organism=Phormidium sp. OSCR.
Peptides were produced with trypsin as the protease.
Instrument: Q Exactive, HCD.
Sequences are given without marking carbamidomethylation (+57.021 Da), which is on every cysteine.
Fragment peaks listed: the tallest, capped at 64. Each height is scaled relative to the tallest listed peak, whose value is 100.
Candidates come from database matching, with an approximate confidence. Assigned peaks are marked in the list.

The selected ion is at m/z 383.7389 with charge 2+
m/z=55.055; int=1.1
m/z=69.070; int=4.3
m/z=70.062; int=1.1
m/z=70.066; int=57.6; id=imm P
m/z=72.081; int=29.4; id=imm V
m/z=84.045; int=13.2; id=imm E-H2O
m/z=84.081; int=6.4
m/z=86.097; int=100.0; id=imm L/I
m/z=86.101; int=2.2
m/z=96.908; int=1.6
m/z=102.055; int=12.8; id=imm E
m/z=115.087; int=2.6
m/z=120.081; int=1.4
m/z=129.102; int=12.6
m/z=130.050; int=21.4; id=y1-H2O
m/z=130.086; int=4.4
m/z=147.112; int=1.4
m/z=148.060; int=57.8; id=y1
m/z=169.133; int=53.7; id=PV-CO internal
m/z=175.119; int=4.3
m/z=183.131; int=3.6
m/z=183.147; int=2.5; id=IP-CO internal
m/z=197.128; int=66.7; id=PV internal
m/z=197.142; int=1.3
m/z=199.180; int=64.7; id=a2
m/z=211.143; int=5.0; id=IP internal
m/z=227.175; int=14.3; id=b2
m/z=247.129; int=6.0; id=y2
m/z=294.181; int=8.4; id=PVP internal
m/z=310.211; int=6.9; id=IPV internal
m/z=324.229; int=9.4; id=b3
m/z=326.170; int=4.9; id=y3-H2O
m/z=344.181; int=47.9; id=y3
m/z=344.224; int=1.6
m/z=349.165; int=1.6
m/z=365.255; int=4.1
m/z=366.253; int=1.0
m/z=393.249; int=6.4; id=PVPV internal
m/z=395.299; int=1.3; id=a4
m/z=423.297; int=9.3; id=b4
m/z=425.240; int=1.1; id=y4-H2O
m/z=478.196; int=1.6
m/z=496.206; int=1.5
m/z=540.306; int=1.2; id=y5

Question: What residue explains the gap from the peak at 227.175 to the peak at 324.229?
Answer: The step is 97.054; proline (P) has residue mass 97.053 and matches it.

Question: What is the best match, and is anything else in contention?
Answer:
1. LIPVPVE, fairly confident

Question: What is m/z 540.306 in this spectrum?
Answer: The m/z 540.306 peak is y5, meaning the last 5 residues (PVPVE), charge 1+.